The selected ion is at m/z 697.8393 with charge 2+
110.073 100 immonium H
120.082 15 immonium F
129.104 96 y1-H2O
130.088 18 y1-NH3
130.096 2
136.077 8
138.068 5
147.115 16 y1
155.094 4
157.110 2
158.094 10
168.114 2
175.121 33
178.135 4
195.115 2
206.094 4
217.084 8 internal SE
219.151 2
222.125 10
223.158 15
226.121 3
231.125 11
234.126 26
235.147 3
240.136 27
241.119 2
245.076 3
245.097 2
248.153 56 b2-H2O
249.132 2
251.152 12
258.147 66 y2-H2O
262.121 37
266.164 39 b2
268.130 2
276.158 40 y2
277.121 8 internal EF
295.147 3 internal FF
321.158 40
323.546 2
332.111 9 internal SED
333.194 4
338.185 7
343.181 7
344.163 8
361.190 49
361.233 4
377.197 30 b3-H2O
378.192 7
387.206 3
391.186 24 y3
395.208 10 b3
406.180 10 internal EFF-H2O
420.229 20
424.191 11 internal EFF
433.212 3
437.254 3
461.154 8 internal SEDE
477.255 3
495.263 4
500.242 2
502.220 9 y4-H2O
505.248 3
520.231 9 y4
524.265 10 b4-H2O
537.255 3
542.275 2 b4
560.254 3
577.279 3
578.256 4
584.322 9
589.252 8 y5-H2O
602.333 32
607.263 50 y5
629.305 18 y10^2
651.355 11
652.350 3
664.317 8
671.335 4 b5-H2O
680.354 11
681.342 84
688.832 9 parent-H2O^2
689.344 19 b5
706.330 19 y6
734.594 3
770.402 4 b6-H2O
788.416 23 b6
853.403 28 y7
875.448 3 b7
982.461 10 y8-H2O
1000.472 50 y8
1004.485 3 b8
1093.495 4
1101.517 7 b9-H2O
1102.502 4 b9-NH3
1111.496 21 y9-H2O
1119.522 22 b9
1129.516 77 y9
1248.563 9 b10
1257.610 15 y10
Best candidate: HKEFFVSEDEK (confidence 99%)
PTMs: none
Elemental formula: C63H91N15O21
Calculated monoisotopic mass: 1393.6514 Da
Organism: Homo sapiens
Observed mass: 1393.664 Da
Residues whose order the peaks leave open: none

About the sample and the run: The sample under study is from Homo sapiens. Enzyme used for proteolysis: trypsin. Method used for fragmentation: HCD.